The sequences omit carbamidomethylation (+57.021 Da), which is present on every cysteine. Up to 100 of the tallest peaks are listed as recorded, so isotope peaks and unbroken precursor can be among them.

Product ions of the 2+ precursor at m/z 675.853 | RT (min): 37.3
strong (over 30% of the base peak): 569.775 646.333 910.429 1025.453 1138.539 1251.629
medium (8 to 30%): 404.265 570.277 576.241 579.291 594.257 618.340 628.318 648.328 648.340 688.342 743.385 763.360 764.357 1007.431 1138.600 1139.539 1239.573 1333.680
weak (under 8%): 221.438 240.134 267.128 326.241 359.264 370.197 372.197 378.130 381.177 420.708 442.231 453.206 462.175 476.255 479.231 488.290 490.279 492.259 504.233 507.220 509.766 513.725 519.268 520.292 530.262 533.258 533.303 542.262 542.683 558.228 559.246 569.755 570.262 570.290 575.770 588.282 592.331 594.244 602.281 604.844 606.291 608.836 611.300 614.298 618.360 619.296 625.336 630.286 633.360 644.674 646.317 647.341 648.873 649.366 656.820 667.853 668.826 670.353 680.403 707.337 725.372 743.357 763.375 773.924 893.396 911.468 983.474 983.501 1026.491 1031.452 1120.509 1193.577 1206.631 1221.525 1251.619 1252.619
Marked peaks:
910.43  y(8)
1025.45  y(9)
1138.54  y(10)
569.78  y(10)++
1251.63  y(11)
326.24  b(3)
602.28  y(6)-NH3
893.40  y(8)-NH3
1007.43  y(9)-H2O
504.23  y(9)-H2O++
1120.51  y(10)-H2O
570.28  y(10)++ iso1
1139.54  y(10) iso1
Peptide matches:
1. VILDQYIMNGGK, 0.70
2. another sequence or form, 0.30
Precursor neutral mass: 1349.691 Da

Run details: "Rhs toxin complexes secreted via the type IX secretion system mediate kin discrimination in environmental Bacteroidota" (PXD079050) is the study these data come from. Sampled organism(s): Chryseobacterium nematophagum. Recorded for this sample: material: culture supernatant (secreted proteins); genotype: wild type; time: overnight culture; extract: TCA precipitation. Protease: trypsin. Acquisition was done on timsTOF HT.